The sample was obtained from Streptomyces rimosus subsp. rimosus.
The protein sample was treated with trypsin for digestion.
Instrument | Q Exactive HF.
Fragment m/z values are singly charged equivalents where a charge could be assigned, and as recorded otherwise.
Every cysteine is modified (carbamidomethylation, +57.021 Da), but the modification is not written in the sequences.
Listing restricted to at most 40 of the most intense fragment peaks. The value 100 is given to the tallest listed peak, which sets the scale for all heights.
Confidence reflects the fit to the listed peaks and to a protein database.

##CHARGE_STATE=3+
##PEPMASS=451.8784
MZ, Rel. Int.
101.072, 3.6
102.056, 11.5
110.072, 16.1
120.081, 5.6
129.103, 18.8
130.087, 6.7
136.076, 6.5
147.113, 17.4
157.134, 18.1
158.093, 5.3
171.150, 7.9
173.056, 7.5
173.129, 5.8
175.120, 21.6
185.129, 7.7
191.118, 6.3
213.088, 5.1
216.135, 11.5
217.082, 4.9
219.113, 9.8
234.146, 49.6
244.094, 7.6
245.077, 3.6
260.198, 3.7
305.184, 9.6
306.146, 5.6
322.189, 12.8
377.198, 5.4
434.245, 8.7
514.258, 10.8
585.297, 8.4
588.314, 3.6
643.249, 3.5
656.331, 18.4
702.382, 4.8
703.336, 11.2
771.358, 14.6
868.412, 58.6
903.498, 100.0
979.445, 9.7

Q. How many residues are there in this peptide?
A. Number of residues: 13.

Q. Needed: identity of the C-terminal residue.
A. Arginine, R.

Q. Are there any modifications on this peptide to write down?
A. No reportable modification.

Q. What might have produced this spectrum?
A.
1. LAGDEPDAAHMAR: 99%

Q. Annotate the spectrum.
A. y1 at 175.120; y3 at 377.198; y4 at 514.258; y5 at 585.297; y6 at 656.331; y7 at 771.358; y8 at 868.412; b2 at 185.129; y1-NH3 at 158.093; y9-H2O at 979.445; a2 at 157.134; int. AGD at 244.094; imm. E at 102.056; imm. H at 110.072

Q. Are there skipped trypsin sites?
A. Zero.

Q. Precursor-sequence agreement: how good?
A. The deviation from the calculated m/z of 451.8787 is -0.7 ppm.

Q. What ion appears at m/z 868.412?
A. m/z 868.412 is due to y8, that is, the last 8 residues (PDAAHMAR), charge 1+.

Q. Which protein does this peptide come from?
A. Squalene--hopene cyclase (shc1, A0ABY3YUN0), residues 130 to 142.